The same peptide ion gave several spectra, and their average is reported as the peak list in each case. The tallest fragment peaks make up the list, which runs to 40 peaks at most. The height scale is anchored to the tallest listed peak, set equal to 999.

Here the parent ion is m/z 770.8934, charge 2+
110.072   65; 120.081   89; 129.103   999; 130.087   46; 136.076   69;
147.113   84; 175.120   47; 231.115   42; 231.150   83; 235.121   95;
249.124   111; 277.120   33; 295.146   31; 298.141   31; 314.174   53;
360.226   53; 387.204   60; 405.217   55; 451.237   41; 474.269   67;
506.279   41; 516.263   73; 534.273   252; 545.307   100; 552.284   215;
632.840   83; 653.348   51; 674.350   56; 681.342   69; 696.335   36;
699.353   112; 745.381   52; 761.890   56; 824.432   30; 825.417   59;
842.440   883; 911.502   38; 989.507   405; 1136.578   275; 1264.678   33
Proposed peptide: EFKFFPAEANGGVK
Certainty: 99%
Modifications: none | Chemical formula: C73H105N17O20 | Share of listed intensity explained: 81% | Backbone bonds with an ion: 10 of 13
Fragment annotation: 120.08 is F immonium | 129.10 is y1-H2O | 130.09 is y1-NH3 | 147.11 is y1 | 249.12 is a2 | 277.12 is b2 | 295.15 is int(FF) | 298.14 is int(PAE) | 360.23 is y4 | 387.20 is b3-H2O | 405.22 is b3 | 474.27 is y5 | 545.31 is y6 | 552.28 is b4 | 632.84 is y12^2 | 674.35 is y7 | 681.34 is b5-H2O | 699.35 is b5 | 745.38 is y8 | 761.89 is precursor-H2O^2 | 824.43 is y9-H2O | 825.42 is y9-NH3 | 842.44 is y9 | 989.51 is y10 | 1136.58 is y11 | 1264.68 is y12

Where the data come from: Species sampled: Escherichia coli. Fragmentation by HCD.